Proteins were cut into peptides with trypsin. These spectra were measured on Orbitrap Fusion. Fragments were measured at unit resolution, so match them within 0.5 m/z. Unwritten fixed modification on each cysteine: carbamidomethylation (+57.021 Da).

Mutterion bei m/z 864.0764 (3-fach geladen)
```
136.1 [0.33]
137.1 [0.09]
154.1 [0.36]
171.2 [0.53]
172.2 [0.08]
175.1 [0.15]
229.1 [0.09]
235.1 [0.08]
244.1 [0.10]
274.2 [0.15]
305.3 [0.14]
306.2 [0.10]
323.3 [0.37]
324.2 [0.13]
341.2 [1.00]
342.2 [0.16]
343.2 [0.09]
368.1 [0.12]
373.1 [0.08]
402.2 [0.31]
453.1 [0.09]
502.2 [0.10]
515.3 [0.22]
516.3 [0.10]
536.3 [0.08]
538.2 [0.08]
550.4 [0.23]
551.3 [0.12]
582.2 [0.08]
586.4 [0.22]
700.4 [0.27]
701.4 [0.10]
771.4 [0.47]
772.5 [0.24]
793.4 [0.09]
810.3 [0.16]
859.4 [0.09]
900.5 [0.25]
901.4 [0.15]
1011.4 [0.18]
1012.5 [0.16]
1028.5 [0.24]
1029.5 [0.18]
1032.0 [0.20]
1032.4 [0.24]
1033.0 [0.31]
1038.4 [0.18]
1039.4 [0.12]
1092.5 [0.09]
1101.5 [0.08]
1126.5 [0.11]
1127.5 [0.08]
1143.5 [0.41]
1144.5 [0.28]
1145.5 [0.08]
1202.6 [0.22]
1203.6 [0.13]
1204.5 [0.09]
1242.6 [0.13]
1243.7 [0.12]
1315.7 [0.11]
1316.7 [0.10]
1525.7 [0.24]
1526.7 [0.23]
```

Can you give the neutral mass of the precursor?
Take the m/z, subtract 1.00728, multiply what remains by 3, and you get 2589.207 Da.

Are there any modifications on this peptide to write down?
Yes. What should be reported: oxidation on M2.

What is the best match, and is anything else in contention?
IM(+15.99)GYVDDVEFYVDQEANAIQVR 99%

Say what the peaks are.
mz,ion
136.1,immonium Y
175.1,y1
274.2,y2
402.2,y3
453.1,a4
515.3,y4
516.3,y4 M+1
586.4,y5
700.4,y6
701.4,y6 M+1
771.4,y7
772.5,y7 M+1
810.3,b7
900.5,y8
901.4,y8 M+1
1011.4,y9-NH3
1028.5,y9
1029.5,y9 M+1
1038.4,b9
1039.4,b9 M+1
1143.5,y10
1144.5,y10 M+1
1242.6,y11
1243.7,y11 M+1